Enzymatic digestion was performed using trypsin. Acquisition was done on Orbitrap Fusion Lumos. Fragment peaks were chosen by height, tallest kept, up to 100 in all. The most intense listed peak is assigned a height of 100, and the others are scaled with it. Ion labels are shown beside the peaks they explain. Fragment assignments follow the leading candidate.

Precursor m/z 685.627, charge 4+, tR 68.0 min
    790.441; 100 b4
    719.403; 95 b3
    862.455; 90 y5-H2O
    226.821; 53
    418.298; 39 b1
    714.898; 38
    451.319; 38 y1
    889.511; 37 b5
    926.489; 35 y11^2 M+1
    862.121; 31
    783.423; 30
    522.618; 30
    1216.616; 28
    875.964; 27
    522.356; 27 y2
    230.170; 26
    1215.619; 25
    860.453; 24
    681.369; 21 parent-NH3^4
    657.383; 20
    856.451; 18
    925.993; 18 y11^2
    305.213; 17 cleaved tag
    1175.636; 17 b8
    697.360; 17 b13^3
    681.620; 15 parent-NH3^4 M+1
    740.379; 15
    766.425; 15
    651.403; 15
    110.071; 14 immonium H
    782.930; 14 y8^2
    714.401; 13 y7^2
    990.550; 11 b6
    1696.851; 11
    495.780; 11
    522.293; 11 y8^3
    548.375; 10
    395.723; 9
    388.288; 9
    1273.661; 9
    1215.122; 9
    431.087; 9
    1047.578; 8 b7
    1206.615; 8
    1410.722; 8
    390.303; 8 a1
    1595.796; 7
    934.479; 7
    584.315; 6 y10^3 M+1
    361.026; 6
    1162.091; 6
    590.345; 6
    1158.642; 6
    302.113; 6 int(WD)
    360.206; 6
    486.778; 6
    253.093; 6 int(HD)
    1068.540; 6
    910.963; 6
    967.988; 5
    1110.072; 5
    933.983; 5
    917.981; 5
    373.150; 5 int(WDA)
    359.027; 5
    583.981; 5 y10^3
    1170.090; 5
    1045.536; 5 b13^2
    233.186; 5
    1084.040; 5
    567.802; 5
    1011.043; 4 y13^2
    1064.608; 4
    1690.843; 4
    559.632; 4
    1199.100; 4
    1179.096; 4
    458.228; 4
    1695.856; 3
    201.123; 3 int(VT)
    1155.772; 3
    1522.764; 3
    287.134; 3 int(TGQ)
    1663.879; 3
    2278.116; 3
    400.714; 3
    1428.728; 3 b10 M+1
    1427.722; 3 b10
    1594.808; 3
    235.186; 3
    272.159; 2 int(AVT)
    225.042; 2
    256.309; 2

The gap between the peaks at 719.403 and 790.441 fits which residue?
Peak-to-peak difference 71.038; matches alanine (A), residue mass 71.037.

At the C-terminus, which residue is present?
Lysine (K)

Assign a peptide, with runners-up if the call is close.
[+304.2071]-LWDAVTGQHDK[+304.2071]DDQAK[+304.2071]
How sure: almost certain

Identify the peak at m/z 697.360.
You are looking at b13^3 at m/z 697.360, which corresponds to the first 13 residues (LWDAVTGQHDKDD), charge 3+.

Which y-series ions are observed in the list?
y1, y2, y7, y8, y10, y11 and y13.

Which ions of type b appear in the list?
b1, b3, b4, b5, b6, b7, b8, b10 and b13.

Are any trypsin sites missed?
1 missed, following K11.